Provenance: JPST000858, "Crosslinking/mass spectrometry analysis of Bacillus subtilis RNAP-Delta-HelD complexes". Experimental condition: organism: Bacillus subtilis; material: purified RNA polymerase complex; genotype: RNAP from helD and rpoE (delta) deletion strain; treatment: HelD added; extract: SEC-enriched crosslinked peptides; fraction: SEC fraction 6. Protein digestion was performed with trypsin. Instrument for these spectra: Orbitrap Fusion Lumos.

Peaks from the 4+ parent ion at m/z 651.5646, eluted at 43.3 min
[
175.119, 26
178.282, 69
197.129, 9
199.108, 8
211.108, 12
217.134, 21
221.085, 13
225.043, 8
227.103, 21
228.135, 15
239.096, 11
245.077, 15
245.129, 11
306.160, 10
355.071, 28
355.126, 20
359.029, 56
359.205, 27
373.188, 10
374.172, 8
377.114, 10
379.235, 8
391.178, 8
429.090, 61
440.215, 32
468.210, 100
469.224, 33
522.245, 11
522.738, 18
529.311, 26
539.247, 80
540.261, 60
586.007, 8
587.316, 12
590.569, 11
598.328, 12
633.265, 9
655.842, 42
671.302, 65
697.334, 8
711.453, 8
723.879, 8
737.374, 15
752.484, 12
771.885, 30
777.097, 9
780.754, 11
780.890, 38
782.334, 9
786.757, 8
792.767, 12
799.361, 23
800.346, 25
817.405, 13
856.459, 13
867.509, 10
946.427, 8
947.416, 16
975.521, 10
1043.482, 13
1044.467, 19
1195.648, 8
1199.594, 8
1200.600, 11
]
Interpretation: IKHLFIDEAQDYSPFQMAYMR
Reliability: 0.99
PTMs: none; Mass error: -2.1 ppm; Bonds covered: 13 of 20; Observed mass: 2602.229 Da; Order not shown by the fragments: I1-I6, E8-Q10
Peak annotations: 671.302: y5, 540.261: y4, 655.842: b11^2+, 780.890: b13^2+, 469.224: y3, 771.885: b13-H2O^2+, 175.119: y1, 799.361: y6, 737.374: b12^2+, 1043.482: y8, 598.328: b10^2+, 752.484: b6, 522.245: y8^2+, 867.509: b7, 306.160: y2, 373.188: int. PFQ, 782.334: y6-NH3, 1195.648: b10, 946.427: y7